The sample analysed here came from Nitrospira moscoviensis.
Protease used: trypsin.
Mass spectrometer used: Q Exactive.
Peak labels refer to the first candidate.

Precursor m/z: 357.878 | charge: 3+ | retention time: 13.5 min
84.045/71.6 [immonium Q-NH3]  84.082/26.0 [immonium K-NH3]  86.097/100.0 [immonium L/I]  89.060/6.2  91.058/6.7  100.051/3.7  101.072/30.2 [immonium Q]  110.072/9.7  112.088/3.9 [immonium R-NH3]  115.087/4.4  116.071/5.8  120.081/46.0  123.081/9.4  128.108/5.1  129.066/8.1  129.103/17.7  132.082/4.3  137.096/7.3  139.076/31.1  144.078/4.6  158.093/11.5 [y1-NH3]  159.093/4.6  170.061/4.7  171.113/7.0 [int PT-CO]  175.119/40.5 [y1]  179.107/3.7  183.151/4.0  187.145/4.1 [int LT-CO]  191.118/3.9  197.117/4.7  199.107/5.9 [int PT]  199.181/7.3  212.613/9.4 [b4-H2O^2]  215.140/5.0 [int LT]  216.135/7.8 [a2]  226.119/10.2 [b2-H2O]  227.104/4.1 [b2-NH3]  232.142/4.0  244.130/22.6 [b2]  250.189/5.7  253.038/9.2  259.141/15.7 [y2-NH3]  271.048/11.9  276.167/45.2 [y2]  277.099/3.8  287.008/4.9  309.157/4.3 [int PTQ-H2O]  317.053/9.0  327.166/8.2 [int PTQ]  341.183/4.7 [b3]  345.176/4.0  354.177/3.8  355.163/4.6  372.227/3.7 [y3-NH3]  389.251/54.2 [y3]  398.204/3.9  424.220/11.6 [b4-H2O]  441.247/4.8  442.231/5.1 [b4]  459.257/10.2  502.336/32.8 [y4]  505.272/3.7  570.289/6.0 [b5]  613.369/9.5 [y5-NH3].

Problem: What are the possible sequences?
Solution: KDPTQLLTR
Posterior probability: 99%